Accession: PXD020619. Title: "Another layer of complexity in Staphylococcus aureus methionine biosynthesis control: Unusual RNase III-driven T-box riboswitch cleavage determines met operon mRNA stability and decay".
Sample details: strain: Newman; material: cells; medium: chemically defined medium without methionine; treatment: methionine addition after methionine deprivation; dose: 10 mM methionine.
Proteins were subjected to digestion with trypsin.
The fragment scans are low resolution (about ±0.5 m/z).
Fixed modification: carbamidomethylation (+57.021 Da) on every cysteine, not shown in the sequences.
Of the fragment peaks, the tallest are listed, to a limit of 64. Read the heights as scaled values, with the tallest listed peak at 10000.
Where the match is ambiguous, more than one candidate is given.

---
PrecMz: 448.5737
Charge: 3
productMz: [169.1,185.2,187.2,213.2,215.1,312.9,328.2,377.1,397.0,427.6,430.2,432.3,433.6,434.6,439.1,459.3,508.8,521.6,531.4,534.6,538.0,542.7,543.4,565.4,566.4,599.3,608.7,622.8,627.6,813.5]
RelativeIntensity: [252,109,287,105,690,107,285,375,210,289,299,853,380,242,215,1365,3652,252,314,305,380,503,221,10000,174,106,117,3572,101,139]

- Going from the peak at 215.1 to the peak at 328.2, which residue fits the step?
  It works out to 113.1, which fits leucine or isoleucine (L/I) (residue mass 113.1).

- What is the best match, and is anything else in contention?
  1. VDIVDRDVWAR | 99%

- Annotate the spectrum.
  y9 2+ = 565.4, y8 2+ = 508.8, y10 2+ = 622.8, y7 2+ = 459.3, y3 = 432.3, b2 = 215.1, y4 = 531.4, a2 = 187.2, b3 = 328.2, b7 = 813.5

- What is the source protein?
  Ferrichrome ABC transporter lipoprotein (NWMN_2078, A0A0H3K9U6), residues 294 to 304.